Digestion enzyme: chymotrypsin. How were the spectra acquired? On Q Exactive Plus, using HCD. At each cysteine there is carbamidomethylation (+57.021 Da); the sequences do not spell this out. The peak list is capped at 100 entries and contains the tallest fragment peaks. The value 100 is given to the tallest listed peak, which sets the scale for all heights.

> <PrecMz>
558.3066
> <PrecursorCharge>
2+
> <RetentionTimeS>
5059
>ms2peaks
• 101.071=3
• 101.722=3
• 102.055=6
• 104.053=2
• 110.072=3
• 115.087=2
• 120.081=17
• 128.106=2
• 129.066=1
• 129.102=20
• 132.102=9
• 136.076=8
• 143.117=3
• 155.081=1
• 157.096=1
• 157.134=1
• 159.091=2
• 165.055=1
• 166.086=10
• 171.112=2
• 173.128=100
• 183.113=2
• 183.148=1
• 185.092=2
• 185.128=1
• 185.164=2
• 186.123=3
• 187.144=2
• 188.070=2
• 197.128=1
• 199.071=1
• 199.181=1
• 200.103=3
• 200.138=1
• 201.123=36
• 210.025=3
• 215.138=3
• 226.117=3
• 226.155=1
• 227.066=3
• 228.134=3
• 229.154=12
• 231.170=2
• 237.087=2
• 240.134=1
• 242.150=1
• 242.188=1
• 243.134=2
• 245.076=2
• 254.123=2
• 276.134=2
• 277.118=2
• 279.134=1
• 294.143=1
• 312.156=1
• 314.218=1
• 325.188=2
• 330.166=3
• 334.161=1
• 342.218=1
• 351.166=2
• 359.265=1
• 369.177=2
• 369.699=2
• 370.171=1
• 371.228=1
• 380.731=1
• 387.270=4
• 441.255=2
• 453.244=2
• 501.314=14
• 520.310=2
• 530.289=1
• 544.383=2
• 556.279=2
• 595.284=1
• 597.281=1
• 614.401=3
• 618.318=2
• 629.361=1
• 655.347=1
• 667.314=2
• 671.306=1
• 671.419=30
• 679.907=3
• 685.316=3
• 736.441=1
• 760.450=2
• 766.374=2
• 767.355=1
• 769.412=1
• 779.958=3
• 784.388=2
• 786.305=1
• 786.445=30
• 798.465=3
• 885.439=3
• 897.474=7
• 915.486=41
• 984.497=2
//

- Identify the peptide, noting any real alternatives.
  SLEDGLNRVL
Estimated confidence: almost certain

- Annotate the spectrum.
  132.102 y1
231.170 y2
387.270 y3
501.314 y4
614.401 y5
671.419 y6
786.445 y7
915.486 y8
201.123 b2
330.166 b3
885.439 b8
769.412 y7-NH3
897.474 y8-H2O
183.113 b2-H2O
312.156 b3-H2O
597.281 b6-H2O
173.128 a2
143.117 internal GL-CO
171.112 internal GL
200.138 internal LN-CO
215.138 internal LE-CO
227.066 internal ED-H2O
228.134 internal LN
243.134 internal LE
245.076 internal ED
441.255 internal GLNR
102.055 immonium E

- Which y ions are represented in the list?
  y1, y2, y3, y4, y5, y6, y7 and y8.

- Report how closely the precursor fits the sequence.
  Expected m/z 558.3064; deviation +0.4 ppm.

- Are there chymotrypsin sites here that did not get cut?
  2 in total, after L2 and L6.